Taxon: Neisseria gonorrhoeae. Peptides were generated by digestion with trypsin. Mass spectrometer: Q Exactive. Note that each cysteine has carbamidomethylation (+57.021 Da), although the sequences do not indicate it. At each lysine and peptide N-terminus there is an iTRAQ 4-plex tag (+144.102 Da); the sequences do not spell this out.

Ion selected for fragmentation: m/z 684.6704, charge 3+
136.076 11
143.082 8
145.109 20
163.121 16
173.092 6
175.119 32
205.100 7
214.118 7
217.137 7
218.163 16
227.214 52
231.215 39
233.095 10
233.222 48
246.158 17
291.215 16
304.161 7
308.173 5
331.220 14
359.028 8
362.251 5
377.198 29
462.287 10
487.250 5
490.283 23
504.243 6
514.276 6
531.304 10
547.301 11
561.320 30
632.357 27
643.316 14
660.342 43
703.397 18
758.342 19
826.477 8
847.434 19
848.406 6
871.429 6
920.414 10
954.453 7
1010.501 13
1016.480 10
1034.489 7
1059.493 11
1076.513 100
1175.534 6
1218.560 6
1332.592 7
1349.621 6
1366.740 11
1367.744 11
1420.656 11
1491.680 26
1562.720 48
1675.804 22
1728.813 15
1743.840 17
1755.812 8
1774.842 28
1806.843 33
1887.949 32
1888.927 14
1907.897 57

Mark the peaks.
y9	1076.513
y15	1562.720
y5	660.342
y17	1806.843
y1	175.119
b4	561.320
b2	377.198
b5	632.357
y14	1491.680
b3	490.283
y16	1675.804
tag ion	145.109
y6-NH3	758.342
b6	703.397
b1	246.158
a1	218.163
y2	331.220
y5-NH3	643.316
y9-NH3	1059.493
y13	1420.656
a3	462.287
y4	531.304
int(AA)	143.082
y12-NH3	1332.592
int(AAA)	214.118
y7-NH3	871.429
y4-NH3	514.276
y12	1349.621

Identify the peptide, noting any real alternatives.
1. TMIAAAASDGMIDEAERR 99%

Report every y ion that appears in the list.
y1, y2, y4, y5, y9, y12, y13, y14, y15, y16 and y17.